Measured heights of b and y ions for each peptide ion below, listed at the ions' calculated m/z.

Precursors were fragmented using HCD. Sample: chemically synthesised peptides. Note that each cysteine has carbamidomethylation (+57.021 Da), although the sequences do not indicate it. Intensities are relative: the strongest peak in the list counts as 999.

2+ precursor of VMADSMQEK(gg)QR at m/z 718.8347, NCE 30
175.119,120 <y1+>
231.116,609 <b2+>
302.153,110 <b3+>
303.178,140 <y2+>
417.180,100 <b4+>
467.232,80 <y6++>
504.212,60 <b5+>
510.748,70 <y7++>
545.315,300 <y3+>
568.262,70 <y8++>
603.780,320 <y9++>
669.300,290 <y10++>
674.358,390 <y4+>
802.417,609 <y5+>
933.457,350 <y6+>
1020.489,579 <y7+>
1135.516,500 <y8+>
1206.553,999 <y9+>
1337.594,50 <y10+>

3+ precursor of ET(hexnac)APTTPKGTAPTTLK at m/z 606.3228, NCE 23
147.113,50 <y1+>
260.197,30 <y2+>
507.303,80 <y10++>
557.827,50 <y11++>
559.345,130 <y5+>
608.351,120 <y12++>
656.877,999 <y13++>
692.396,639 <y14++>
788.451,40 <y8+>
1013.599,250 <y10+>
1312.747,40 <y13+>

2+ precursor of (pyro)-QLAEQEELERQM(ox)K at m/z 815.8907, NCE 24
147.113,230 <y1+>
294.148,330 <y2+>
296.160,260 <b3+>
422.207,120 <y3+>
425.203,480 <b4+>
539.763,110 <y8++>
553.262,420 <b5+>
578.308,889 <y4+>
603.793,999 <y9++>
668.314,559 <y10++>
669.320,80 <b11++>
682.304,559 <b6+>
703.833,509 <y11++>
707.350,440 <y5+>
742.838,110 <b12++>
811.347,440 <b7+>
820.435,519 <y6+>
924.431,170 <b8+>
949.477,569 <y7+>
1078.520,500 <y8+>
1206.578,260 <y9+>
1209.575,300 <b10+>
1337.633,260 <b11+>
1484.669,130 <b12+>

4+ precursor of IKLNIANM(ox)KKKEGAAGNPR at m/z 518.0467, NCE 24
242.186,83 <b2+>
514.286,166 <y10++>
572.305,166 <y16+++>
610.000,999 <y17+++>
652.698,166 <y18+++>

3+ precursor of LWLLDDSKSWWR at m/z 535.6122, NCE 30
175.119,60 <y1+>
300.171,430 <b2+>
361.198,50 <y2+>
381.706,20 <y5++>
413.255,40 <b3+>
425.222,110 <y6++>
482.735,120 <y7++>
540.249,260 <y8++>
547.278,60 <y3+>
596.791,490 <y9++>
634.310,270 <y4+>
653.333,999 <y10++>
746.373,230 <y11++>
762.405,60 <y5+>
849.437,110 <y6+>
964.464,90 <y7+>
1079.490,270 <y8+>
1192.575,100 <y9+>
1305.659,20 <y10+>

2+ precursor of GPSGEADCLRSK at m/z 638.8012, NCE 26
147.113,140 <y1+>
155.081,260 <b2+>
234.145,180 <y2+>
242.114,230 <b3+>
299.135,100 <b4+>
390.246,210 <y3+>
425.216,20 <y7++>
428.178,320 <b5+>
489.737,60 <y8++>
499.215,200 <b6+>
503.330,100 <y4+>
518.248,490 <y9++>
522.232,80 <b10++>
561.764,420 <y10++>
565.748,90 <b11++>
610.290,529 <y11++>
614.242,410 <b7+>
663.361,709 <y5+>
774.272,20 <b8+>
778.388,549 <y6+>
849.425,999 <y7+>
887.356,60 <b9+>
978.467,230 <y8+>
1035.489,450 <y9+>
1043.458,130 <b10+>
1122.521,669 <y10+>
1130.490,70 <b11+>

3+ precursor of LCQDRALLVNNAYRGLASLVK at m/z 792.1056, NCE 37
147.113,999 <y1+>
246.181,426 <y2+>
274.122,111 <b2+>
359.265,37 <y3+>
372.677,55 <b6++>
402.181,19 <b3+>
429.219,92 <b7++>
446.297,55 <y4+>
485.761,55 <b8++>
535.295,37 <b9++>
649.338,37 <b11++>
673.309,74 <b5+>
684.856,74 <b12++>
687.440,37 <y7+>
744.346,130 <b6+>
844.438,111 <b14++>
857.430,240 <b7+>
872.949,92 <b15++>
929.491,148 <b16++>
965.010,240 <b17++>
970.514,278 <b8+>
1006.604,55 <y9+>
1008.526,962 <b18++>
1065.068,555 <b19++>
1069.582,130 <b9+>
1077.641,19 <y10+>
1114.602,166 <b20++>
1183.625,55 <b10+>
1191.684,37 <y11+>
1297.668,37 <b11+>
1305.727,37 <y12+>
1368.705,37 <b12+>
1531.769,19 <b13+>

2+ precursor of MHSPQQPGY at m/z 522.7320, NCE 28
182.081,90 <y1+>
239.103,50 <y2+>
269.107,70 <b2+>
291.129,20 <b5++>
336.155,999 <y3+>
355.158,40 <b6++>
356.139,90 <b3+>
403.684,30 <b7++>
432.195,60 <b8++>
464.214,30 <y4+>
581.250,90 <b5+>
689.325,10 <y6+>
709.309,629 <b6+>
863.383,70 <b8+>

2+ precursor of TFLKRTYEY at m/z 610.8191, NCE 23
182.081,110 <y1+>
249.123,529 <b2+>
311.124,60 <y2+>
362.207,110 <b3+>
430.219,40 <y6++>
455.761,100 <b7++>
474.187,30 <y3+>
486.761,549 <y7++>
520.282,999 <b8++>
560.295,240 <y8++>
646.404,50 <b5+>
731.336,220 <y5+>
747.451,40 <b6+>
859.431,460 <y6+>
910.515,180 <b7+>
972.515,689 <y7+>
1039.557,120 <b8+>